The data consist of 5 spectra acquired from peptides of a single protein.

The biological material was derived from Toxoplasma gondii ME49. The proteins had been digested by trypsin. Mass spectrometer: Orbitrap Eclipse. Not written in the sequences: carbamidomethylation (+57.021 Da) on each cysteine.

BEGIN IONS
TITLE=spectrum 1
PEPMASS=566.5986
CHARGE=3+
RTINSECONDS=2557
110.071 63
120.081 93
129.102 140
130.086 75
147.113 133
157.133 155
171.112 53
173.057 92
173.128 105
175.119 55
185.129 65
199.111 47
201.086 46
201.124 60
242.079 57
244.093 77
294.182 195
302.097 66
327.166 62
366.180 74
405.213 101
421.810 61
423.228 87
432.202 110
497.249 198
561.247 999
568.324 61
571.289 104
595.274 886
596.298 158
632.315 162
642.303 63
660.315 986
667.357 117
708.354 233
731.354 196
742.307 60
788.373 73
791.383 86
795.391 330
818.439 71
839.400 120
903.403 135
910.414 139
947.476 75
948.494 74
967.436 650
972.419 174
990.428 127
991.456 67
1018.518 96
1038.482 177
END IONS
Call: RM(+15.99)GAEVAGDSIGDEFK
Posterior probability: 99%
Ion assignments:
m/z 120.081: immonium F
m/z 129.102: y1-18
m/z 130.086: y1-17
m/z 147.113: y1
m/z 171.112: internal VA
m/z 173.057: internal GD
m/z 173.128: internal SI-28
m/z 201.086: internal AE
m/z 201.124: internal SI
m/z 244.093: internal AGD
m/z 294.182: y2
m/z 302.097: internal GDE
m/z 366.180: b7(2+)
m/z 405.213: y3-18
m/z 423.228: y3
m/z 432.202: b4
m/z 497.249: b5-64
m/z 561.247: b5
m/z 595.274: y5
m/z 632.315: a6
m/z 642.303: b6-18
m/z 660.315: b6
m/z 667.357: b7-64
m/z 708.354: y6
m/z 731.354: b7
m/z 788.373: b8
m/z 795.391: y7
m/z 839.400: b9-64
m/z 903.403: b9
m/z 910.414: y8
m/z 967.436: y9
m/z 972.419: b10-18
m/z 990.428: b10
m/z 1038.482: y10

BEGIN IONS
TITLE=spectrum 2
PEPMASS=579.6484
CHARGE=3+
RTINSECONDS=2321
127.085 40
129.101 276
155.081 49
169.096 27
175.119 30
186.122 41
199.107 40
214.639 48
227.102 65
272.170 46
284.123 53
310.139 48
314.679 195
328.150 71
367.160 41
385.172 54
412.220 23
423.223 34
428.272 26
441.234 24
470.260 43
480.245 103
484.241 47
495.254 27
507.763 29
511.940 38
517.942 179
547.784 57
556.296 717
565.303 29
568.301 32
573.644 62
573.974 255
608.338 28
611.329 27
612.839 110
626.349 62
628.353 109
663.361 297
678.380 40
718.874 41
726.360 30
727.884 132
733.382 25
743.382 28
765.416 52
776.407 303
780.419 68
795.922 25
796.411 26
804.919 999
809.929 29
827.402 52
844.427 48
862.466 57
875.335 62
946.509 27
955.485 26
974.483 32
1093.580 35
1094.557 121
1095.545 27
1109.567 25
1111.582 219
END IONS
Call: KGPETIPGLTDAERPR
Posterior probability: 99%
Ion assignments:
m/z 127.085: internal GP-28
m/z 155.081: internal GP
m/z 169.096: b2-17
m/z 175.119: y1
m/z 186.122: b2
m/z 199.107: internal PE-28
m/z 214.639: y3(2+)
m/z 227.102: internal PE
m/z 272.170: y2
m/z 284.123: internal GPE
m/z 310.139: internal PET-18
m/z 314.679: y5(2+)
m/z 328.150: internal PET
m/z 385.172: internal GPET
m/z 412.220: b4
m/z 428.272: y3
m/z 441.234: internal PETI
m/z 470.260: y8-18(2+)
m/z 484.241: internal PGLTD
m/z 495.254: b5-18
m/z 507.763: y9(2+)
m/z 517.942: y14(3+)
m/z 547.784: y10-17(2+)
m/z 556.296: y10(2+)
m/z 573.644: p-18(3+)
m/z 573.974: p-17(3+)
m/z 608.338: b6-18
m/z 611.329: y5-17
m/z 612.839: y11(2+)
m/z 626.349: b6
m/z 628.353: y5
m/z 663.361: y12(2+)
m/z 718.874: y13-18(2+)
m/z 726.360: y6-17
m/z 727.884: y13(2+)
m/z 733.382: b14(2+)
m/z 743.382: y6
m/z 776.407: y14(2+)
m/z 780.419: b8
m/z 795.922: y15-18(2+)
m/z 796.411: y15-17(2+)
m/z 804.919: y15(2+)
m/z 827.402: y7-17
m/z 844.427: y7
m/z 1093.580: y10-18
m/z 1094.557: y10-17
m/z 1109.567: b11
m/z 1111.582: y10

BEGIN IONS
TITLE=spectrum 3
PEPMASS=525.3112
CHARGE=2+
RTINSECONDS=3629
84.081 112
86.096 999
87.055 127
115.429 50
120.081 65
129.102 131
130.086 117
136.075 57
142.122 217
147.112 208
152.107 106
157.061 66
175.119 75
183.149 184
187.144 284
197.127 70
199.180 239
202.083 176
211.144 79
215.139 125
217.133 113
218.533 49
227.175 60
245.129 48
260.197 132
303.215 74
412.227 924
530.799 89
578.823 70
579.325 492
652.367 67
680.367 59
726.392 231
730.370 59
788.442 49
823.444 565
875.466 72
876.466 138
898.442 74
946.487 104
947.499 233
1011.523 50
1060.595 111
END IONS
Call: LLPFFEKR
Posterior probability: 99%
Ion assignments:
m/z 84.081: immonium K-17
m/z 86.096: immonium L/I
m/z 120.081: immonium F
m/z 175.119: y1
m/z 183.149: internal LP-28
m/z 199.180: a2
m/z 211.144: internal LP
m/z 217.133: internal PF-28
m/z 227.175: b2
m/z 245.129: internal PF
m/z 303.215: y2
m/z 412.227: y6(2+)
m/z 579.325: y4
m/z 726.392: y5
m/z 823.444: y6

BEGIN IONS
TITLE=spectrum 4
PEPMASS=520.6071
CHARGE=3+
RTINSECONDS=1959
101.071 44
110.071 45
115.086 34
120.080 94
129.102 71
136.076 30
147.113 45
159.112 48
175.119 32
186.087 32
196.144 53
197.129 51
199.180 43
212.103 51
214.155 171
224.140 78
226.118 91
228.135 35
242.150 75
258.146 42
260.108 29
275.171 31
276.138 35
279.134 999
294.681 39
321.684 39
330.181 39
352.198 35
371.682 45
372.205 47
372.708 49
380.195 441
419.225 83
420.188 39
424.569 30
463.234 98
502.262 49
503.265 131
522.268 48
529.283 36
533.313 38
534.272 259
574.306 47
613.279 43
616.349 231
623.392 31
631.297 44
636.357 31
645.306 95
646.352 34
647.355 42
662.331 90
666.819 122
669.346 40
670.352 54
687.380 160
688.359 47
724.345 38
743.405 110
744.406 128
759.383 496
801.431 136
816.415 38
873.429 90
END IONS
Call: M(+15.99)KLNLANPQAGMQK
Posterior probability: 99%
Ion assignments:
m/z 101.071: immonium Q
m/z 129.102: y1-18
m/z 147.113: y1
m/z 186.087: internal AN
m/z 212.103: internal NP
m/z 226.118: internal PQ
m/z 228.135: internal LN
m/z 258.146: y2-17
m/z 260.108: internal MQ
m/z 275.171: y2
m/z 276.138: b2
m/z 371.682: y7-17(2+)
m/z 380.195: y7(2+)
m/z 463.234: y4
m/z 503.265: b4
m/z 529.283: y10(2+)
m/z 534.272: y5
m/z 613.279: internal PQAGMQ
m/z 616.349: b5
m/z 623.392: b6-64
m/z 645.306: y6-17
m/z 662.331: y6
m/z 759.383: y7
m/z 801.431: b7
m/z 873.429: y8

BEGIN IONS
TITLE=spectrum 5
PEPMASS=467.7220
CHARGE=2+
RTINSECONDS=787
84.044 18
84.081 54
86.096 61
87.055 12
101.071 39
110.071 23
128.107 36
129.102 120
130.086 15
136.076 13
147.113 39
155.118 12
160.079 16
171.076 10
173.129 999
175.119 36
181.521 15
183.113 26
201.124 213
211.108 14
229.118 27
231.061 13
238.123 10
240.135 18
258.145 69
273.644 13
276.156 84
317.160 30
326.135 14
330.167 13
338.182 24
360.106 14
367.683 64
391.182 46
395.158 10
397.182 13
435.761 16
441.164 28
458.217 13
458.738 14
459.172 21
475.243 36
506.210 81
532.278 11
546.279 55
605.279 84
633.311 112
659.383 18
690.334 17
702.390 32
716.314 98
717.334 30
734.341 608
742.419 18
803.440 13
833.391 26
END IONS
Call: TVEVDDEK
Posterior probability: 99%
Ion assignments:
m/z 84.044: immonium E-18
m/z 84.081: immonium K-17
m/z 129.102: y1-18
m/z 130.086: y1-17
m/z 147.113: y1
m/z 173.129: a2
m/z 183.113: b2-18
m/z 201.124: b2
m/z 211.108: internal VE-18
m/z 229.118: internal VE
m/z 231.061: internal DD
m/z 258.145: y2-18
m/z 276.156: y2
m/z 330.167: b3
m/z 360.106: internal DDE
m/z 391.182: y3
m/z 459.172: internal EVDD
m/z 506.210: y4
m/z 605.279: y5
m/z 716.314: y6-18
m/z 833.391: y7

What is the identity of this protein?
Ribosomal protein RPS6 (TGRH88_009220, A0A7J6KCE7).

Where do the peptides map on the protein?
MKLNLANPQAGMQK (59-72), TVEVDDEK (73-80), LLPFFEKR (82-89), RMGAEVAGDSIGDEFK (89-104), KGPETIPGLTDAERPR (174-189).

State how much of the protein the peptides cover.
19%, that is 61 of 314 residues.